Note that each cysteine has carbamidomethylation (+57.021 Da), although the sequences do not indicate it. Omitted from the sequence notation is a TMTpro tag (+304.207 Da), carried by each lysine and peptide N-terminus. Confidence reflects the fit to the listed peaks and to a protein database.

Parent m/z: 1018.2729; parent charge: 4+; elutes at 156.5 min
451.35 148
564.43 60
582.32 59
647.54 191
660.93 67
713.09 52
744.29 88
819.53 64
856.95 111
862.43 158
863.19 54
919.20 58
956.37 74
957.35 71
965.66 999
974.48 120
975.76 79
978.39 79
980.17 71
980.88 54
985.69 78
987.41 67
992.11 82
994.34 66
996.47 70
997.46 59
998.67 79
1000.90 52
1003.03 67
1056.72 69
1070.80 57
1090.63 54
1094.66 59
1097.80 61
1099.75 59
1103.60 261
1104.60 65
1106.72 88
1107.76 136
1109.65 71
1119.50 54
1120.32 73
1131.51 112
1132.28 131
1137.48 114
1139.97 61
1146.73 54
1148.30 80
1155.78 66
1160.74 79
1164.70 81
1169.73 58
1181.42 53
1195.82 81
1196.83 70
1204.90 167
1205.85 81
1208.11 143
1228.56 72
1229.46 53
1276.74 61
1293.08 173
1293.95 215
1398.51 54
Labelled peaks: 451.35 = y_3 +EFR; 564.43 = y_4 +L; 1106.72 = y_9; 1276.74 = y_11 +AV; 744.29 = y_13^2+ +PI; 980.17 = y_17^2+; 1137.48 = y_20^2+ +NSL; 1103.60 = y_29^3+; 713.09 = b_9^2+; 1293.08 = b_20^2+
Putative peptide: VPDFYFHTIGQTSNSLTNQEPIAVENVEALEFR (confidence 0.90)
Error: +5.7 ppm
Explained intensity: 17%
Cleavages seen: 9 of 32
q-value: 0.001
Protein: BTB/POZ domain-containing protein 8 (BTBD8, Q5XKL5)
Protein's organism: Homo sapiens
Precursor neutral mass: 4069.062 Da

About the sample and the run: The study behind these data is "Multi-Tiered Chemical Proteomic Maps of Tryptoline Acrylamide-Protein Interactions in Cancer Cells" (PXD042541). The sample under study is from Homo sapiens. Sample details: strain: Ramos; material: cells. Protease for the digest: trypsin. The method of fragmentation was CID. MS2 resolution: low (0.5 m/z tolerance).